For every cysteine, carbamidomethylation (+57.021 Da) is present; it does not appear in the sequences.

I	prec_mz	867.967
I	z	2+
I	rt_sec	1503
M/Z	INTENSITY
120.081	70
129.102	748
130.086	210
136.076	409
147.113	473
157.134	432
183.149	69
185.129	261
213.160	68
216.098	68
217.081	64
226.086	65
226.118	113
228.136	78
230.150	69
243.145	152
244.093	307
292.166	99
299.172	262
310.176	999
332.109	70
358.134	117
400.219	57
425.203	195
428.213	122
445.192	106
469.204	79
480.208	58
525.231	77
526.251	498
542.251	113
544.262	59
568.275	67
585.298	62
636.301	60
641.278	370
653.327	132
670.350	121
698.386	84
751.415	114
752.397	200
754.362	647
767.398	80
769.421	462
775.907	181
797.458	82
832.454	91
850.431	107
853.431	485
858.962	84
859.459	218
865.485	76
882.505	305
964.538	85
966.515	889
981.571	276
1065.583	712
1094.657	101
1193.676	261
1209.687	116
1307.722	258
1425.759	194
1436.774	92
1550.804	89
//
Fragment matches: 310.176 -> y2, 966.515 -> y8, 129.102 -> y1-H2O, 1065.583 -> y9, 754.362 -> y6, 526.251 -> y4, 853.431 -> y7, 147.113 -> y1, 769.421 -> b7, 157.134 -> a2, 136.076 -> imm(Y), 641.278 -> y5, 244.093 -> internal-NE, 882.505 -> b8, 981.571 -> b9, 299.172 -> b3, 185.129 -> b2, 1193.676 -> y10, 1307.722 -> y11, 859.459 -> parent-NH3++, 130.086 -> y1-NH3, 752.397 -> b7-NH3, 425.203 -> y3, 1425.759 -> b13, 775.907 -> y13++, 243.145 -> internal-NK, 653.327 -> b6-NH3, 428.213 -> b4, 670.350 -> b6, 358.134 -> internal-NEN, 1209.687 -> b11, 751.415 -> b7-H2O, 542.251 -> b5, 445.192 -> internal-LDTD, 1094.657 -> b10, 292.166 -> y2-H2O, 1436.774 -> y12, 832.454 -> y14++, 1550.804 -> y13, 964.538 -> b9-NH3, 858.962 -> parent-H2O++, 767.398 -> y13-NH3++, 228.136 -> internal-LN, 525.231 -> b5-NH3, 865.485 -> b8-NH3, 332.109 -> internal-DTD, 213.160 -> internal-VL, 216.098 -> internal-NE-CO, 217.081 -> internal-DT, 400.219 -> a4
First choice: ALNENKVLVLDTDYK
Estimated confidence: 0.99
Mods: none | Calculated mass: 1733.9200 Da | Intensity explained: 92% | Bond coverage: 14 of 14 | Protein: Beta-lactoglobulin (LGB, P02754) | Organism: Bos taurus | Precursor neutral mass: 1733.919 Da | Peptide ends: one end was not made by the enzyme

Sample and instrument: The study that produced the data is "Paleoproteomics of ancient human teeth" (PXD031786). Sample organism: Homo sapiens. Sample details: material: ancient tooth. Digestion was done with trypsin. The mass spectrometer was Orbitrap Exploris 480.